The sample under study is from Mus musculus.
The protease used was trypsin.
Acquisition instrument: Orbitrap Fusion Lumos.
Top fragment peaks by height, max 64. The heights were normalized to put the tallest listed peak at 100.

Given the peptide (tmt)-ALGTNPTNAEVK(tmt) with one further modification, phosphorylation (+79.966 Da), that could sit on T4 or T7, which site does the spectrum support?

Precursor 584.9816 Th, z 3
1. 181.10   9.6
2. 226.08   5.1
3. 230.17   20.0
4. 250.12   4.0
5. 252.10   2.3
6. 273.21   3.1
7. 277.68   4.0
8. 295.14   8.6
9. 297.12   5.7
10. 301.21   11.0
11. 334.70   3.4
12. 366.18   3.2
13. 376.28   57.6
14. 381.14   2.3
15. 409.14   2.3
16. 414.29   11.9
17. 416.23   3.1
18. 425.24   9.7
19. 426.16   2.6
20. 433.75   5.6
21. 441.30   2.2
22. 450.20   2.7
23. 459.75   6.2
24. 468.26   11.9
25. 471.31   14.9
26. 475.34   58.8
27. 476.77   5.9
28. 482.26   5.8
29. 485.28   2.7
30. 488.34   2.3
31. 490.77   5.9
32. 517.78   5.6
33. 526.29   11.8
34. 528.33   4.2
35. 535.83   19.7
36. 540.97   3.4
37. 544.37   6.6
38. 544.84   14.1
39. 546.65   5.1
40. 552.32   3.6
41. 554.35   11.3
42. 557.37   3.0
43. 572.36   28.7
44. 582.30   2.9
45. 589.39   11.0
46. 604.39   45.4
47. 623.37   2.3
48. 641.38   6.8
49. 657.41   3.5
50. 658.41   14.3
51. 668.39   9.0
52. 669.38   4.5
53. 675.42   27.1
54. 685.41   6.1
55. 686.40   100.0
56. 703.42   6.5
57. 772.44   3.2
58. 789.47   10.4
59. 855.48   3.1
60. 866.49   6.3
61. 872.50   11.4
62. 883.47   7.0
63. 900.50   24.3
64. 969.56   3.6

What is seen for b4 at 572.36 and b5 at 686.40 fits T7 and does not fit T4. Result: site T7, (tmt)-ALGTNPT(ph)NAEVK(tmt).

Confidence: firm
Peak assignments:
whole tag	230.17
a1	273.21
b1	301.21
y1	376.28
b2	414.29
b3	471.31
y2	475.34
y7-98(2+)	485.28
a4	544.37
precursor-98(3+)	552.32
b4-18	554.35
b4	572.36
y3	604.39
y4-18	657.41
a5	658.41
b5-18	668.39
b5-17	669.38
y4	675.42
b5	686.40
y5-17	772.44
y5	789.47
b7-98	866.49
y6-98	872.50
y7-98	969.56